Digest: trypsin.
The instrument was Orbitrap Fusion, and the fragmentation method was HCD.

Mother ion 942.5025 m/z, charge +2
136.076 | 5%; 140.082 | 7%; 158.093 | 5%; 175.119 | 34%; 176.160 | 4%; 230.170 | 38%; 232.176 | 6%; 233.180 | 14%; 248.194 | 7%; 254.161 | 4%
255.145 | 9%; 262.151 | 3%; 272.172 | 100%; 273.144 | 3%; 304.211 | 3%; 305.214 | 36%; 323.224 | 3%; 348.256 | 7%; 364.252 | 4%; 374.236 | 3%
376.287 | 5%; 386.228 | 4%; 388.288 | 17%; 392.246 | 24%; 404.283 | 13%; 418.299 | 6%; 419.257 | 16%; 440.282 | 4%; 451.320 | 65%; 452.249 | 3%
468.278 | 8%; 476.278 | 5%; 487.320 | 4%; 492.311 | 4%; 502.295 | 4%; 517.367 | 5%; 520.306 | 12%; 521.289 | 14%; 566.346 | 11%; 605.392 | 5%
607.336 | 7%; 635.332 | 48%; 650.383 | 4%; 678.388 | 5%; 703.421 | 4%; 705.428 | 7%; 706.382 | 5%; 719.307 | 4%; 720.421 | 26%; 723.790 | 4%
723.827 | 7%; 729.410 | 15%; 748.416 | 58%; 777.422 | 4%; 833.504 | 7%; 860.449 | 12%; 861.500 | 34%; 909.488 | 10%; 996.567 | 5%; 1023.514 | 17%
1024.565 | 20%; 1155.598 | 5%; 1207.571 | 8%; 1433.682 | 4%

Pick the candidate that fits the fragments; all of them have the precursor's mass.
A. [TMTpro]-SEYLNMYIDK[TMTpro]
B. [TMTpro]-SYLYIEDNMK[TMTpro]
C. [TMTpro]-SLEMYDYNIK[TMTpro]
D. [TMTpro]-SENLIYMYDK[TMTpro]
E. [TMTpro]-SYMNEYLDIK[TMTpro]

D; [TMTpro]-SENLIYMYDK[TMTpro]. Matched b and y ions: 5 for A, 3 for B, 3 for C, 13 for D and 3 for E.

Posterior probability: 0.99
Fragment assignments:
Imm-Y	136.076
cleaved tag	305.214
a1	364.252
b1	392.246
y1	451.320
b2	521.289
y2	566.346
a3	607.336
b3	635.332
a4	720.421
y3	729.410
b4	748.416
a5	833.504
y4	860.449
b5	861.500
a6	996.567
y5	1023.514
b6	1024.565
b7	1155.598
b9	1433.682